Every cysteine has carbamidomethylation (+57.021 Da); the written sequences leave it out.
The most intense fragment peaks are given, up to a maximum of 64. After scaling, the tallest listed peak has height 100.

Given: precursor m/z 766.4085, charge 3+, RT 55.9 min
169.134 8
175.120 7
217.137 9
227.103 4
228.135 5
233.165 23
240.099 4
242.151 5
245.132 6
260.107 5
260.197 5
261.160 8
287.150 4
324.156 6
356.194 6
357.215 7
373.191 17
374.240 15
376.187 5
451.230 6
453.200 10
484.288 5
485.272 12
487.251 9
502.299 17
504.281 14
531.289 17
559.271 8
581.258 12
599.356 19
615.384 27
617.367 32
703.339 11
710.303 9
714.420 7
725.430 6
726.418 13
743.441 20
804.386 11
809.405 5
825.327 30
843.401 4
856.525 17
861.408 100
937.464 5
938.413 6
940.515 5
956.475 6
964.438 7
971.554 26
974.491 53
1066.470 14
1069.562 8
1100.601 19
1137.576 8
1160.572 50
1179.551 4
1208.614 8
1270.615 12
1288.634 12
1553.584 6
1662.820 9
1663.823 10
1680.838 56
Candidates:
#1 LFDKLPPEEQEDLQIQNLK (confidence 99%)
Monoisotopic mass: 2296.1951 Da
Precursor mass error: +3.7 ppm
Measured neutral mass: 2296.204 Da
Fragment annotation:
227.103: PE internal
228.135: NL internal
233.165: a(2)
242.151: LQ internal
260.197: y(2)
261.160: b(2)
324.156: PPE internal
356.194: IQN internal
357.215: y(3)-NH3
374.240: y(3)
376.187: b(3)
453.200: PPEE internal
484.288: y(4)-H2O
485.272: y(4)-NH3
487.251: b(4)-NH3
502.299: y(4)
504.281: b(4)
581.258: PPEEQ internal
599.356: b(5)-H2O
615.384: y(5)
617.367: b(5)
710.303: PPEEQE internal
714.420: b(6)
726.418: y(6)-NH3
743.441: y(6)
856.525: y(7)
940.515: b(8)
971.554: y(8)
1069.562: b(9)
1100.601: y(9)
1663.823: y(14)-NH3
1680.838: y(14)

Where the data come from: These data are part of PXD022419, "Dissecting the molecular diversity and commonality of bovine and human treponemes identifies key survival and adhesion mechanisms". The sample: organism: Treponema phagedenis; material: cell pellet. Protein cleavage by trypsin. Measured on Q Exactive.